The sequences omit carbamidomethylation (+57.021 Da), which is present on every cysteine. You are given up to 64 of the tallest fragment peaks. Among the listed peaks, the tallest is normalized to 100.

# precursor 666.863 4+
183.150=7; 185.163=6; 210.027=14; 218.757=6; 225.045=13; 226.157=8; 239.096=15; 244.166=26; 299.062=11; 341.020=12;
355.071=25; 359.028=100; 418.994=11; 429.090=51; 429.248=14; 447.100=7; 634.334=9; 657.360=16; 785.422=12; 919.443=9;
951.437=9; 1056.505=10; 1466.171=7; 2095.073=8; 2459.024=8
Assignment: VMRFEQQHPLLSTALKQLDGQPK (good)
Modified residues: none | Formula: C118H194N34O34S | Monoisotopic mass: 2663.4217 Da | Matched intensity: 23% | Backbone bonds with an ion: 6 of 22 | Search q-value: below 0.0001
Peak assignments: y2-H2O at 226.157, y2 at 244.166, y4 at 429.248, y6 at 657.360, y7 at 785.422, b7 at 919.443, b8 at 1056.505

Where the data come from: The study covers Leishmania tarentolae and Trypanosoma cruzi cruzi. Protein cleavage by trypsin. Data were collected on Q Exactive.